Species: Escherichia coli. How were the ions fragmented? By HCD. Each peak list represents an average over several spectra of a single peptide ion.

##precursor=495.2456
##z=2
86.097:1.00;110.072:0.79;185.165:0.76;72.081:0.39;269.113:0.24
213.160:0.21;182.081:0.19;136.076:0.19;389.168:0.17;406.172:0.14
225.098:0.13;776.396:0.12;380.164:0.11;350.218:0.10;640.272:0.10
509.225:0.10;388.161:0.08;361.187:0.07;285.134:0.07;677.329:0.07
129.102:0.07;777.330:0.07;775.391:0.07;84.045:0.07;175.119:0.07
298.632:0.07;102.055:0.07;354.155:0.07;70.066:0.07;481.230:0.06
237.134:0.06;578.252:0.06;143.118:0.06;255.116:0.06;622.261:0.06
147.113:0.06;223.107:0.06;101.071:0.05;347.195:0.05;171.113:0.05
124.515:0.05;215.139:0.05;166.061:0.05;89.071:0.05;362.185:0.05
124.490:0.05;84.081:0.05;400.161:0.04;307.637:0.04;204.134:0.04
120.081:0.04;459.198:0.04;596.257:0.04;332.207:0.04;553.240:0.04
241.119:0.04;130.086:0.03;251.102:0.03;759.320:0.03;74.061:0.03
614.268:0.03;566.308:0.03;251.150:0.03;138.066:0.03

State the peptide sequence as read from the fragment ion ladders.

At charge 2+, a precursor m/z of 495.2456 gives a neutral mass of 988.477 Da.

The y ladder begins at 19.018 (water plus a proton) and is read from the C-terminus:
y1 182.081: +163.063 = Y
y2 269.113: +87.032 = S
y3 406.172: +137.059 = H
y4 553.240: +147.068 = F
y5 640.272: +87.032 = S
y6 777.330: +137.058 = H
Spacing between the final y ion and MH+: 212.15 = a gap that fits L/I + V (order open)

b series, read from the N-terminus, starting from a proton (1.007):
b2 213.160: +212.153 = a gap that fits L/I + V (order open)
b3 350.218: +137.058 = H

Combined: <212.153>HSFHSY. These steps give only the mass of each gap.

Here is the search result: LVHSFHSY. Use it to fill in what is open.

212.153 Da is LV, whose residues add up to 212.152.
Calculated mass 988.477 Da; observed 988.477 Da.

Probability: 0.99
What each peak is:
- y1, 182.081
- y2, 269.113
- y3, 406.172
- y4, 553.240
- y5, 640.272
- y6, 777.330
- y6²⁺, 389.168
- b2, 213.160
- b3, 350.218
- y2-H2O, 251.102
- y3-H2O, 388.161
- y5-H2O, 622.261
- y6-H2O, 759.320
- y6-H2O²⁺, 380.164
- b3-H2O, 332.207
- b5-H2O, 566.308
- a2, 185.165
- int(HS), 225.098
- int(VH), 237.134
- int(FH), 285.134
- int(SFHS), 459.198
- int(HSFH), 509.225
- V immonium, 72.081
- L/I immonium, 86.097
- H immonium, 110.072
- F immonium, 120.081
- Y immonium, 136.076